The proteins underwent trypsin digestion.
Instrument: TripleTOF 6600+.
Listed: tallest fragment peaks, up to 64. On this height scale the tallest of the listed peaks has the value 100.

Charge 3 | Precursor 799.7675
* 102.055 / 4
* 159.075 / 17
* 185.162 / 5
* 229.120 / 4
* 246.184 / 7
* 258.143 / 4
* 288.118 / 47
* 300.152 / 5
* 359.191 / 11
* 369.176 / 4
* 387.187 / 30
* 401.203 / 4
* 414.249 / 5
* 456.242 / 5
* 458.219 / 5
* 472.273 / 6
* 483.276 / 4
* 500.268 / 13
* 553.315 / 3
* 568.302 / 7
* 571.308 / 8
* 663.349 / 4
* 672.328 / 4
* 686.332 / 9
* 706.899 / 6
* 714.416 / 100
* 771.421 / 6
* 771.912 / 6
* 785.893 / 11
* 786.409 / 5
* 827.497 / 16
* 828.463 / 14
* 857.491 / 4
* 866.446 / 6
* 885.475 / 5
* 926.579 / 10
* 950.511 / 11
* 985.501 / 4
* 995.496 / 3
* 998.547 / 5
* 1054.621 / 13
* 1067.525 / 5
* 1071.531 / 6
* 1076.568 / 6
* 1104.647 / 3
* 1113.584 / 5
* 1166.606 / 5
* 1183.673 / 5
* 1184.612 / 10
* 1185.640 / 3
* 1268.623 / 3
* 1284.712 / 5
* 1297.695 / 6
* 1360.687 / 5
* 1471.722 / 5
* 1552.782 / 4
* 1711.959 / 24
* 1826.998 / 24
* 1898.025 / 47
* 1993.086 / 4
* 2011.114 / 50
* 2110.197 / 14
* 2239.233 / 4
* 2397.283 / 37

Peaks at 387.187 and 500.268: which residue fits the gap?
The residue matching the gap of 113.081 is leucine or isoleucine (L/I), residue mass 113.084.

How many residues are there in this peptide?
The peptide has 23 residues.

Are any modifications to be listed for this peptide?
None.

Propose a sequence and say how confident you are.
1) TGEVLADGIEKTEQVIPGKGEVK (99%)

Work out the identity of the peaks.
102.06: E immonium, 159.08: b2, 229.12: EV internal, 246.18: y2, 258.14: EK internal, 288.12: b3, 300.15: LAD internal, 359.19: a4, 369.18: b4-H2O, 387.19: b4, 414.25: y8²⁺, 472.27: a5, 500.27: b5, 571.31: b6, 672.33: b13²⁺, 686.33: b7, 706.90: y13²⁺, 714.42: y7, 771.42: y14²⁺, 785.89: b15²⁺, 827.50: y8, 926.58: y9, 985.50: b10, 1054.62: y10, 1076.57: b21²⁺, 1113.58: b11, 1183.67: y11, 1284.71: y12, 1471.72: b14, 1552.78: b15-H2O, 1711.96: y16, 1827.00: y17, 1898.03: y18, 1993.09: y19-H2O, 2011.11: y19, 2110.20: y20, 2239.23: y21, 2397.28: precursor